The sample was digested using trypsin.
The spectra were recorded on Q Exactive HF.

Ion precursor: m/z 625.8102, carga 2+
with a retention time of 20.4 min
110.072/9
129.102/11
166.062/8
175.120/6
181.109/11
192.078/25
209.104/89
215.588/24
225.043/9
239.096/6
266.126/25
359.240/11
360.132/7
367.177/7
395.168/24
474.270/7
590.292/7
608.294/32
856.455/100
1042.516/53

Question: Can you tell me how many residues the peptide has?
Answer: 12 amino acid residues.

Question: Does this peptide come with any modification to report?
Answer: No reportable modification.

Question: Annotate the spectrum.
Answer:
110.07	Imm-H
175.12	y1
181.11	a2
209.10	b2
266.13	b3
359.24	y3
395.17	b4
474.27	y4
590.29	y11++
856.46	y8
1042.52	y10

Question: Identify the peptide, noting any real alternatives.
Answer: {"AHGEPLGDDAIR": "99%"}

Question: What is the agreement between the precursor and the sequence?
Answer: Calculated m/z 625.8098 implies an error of +0.6 ppm.

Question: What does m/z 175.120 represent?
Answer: Peak m/z 175.120 -> y1: the last residue (R), charge 1+.